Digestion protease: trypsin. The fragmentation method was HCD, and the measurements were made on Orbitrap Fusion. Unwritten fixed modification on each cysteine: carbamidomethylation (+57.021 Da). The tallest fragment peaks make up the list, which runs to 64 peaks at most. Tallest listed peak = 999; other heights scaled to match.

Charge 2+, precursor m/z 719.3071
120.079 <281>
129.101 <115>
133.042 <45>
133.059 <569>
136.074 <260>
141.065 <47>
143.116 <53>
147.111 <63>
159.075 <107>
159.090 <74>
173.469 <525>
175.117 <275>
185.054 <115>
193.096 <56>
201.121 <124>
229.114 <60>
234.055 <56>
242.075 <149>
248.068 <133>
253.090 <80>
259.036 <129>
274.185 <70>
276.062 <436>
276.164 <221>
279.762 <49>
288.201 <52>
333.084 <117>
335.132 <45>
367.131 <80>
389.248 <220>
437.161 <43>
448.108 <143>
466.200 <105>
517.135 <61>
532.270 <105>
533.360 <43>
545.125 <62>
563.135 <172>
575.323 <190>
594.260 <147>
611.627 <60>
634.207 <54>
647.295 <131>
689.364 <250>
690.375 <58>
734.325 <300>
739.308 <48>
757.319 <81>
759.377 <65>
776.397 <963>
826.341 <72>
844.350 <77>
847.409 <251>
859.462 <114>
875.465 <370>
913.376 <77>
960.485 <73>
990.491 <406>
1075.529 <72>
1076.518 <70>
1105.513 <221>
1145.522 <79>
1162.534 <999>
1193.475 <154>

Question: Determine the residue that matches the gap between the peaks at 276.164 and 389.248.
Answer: The step is 113.084; leucine or isoleucine (L/I) has residue mass 113.084 and matches it.

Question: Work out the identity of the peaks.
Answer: [(175.117, "y1"), (276.164, "y2"), (389.248, "y3"), (575.323, "y4"), (689.364, "y5"), (776.397, "y6"), (875.465, "y7"), (990.491, "y8"), (1105.513, "y9"), (1162.534, "y10"), (276.062, "b2"), (333.084, "b3"), (448.108, "b4"), (563.135, "b5"), (759.377, "y6-NH3"), (1145.522, "y10-NH3"), (545.125, "b5-H2O"), (248.068, "a2"), (133.042, "imm(C(cam))"), (159.090, "imm(W)")]

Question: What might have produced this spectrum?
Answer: DCGDDVSNWLTR
Confidence: confident
Looks chimeric with: DHNVQYSSFDILSDEEVR/3 at m/z 718.33, with b2 253.090, y2 274.185, b3 367.131, b4 466.200, y4 532.270, b5 594.260, y5 647.295, y6 734.325, b6 757.319, b7 844.350, y7 847.409, y8 960.485, b10 1193.475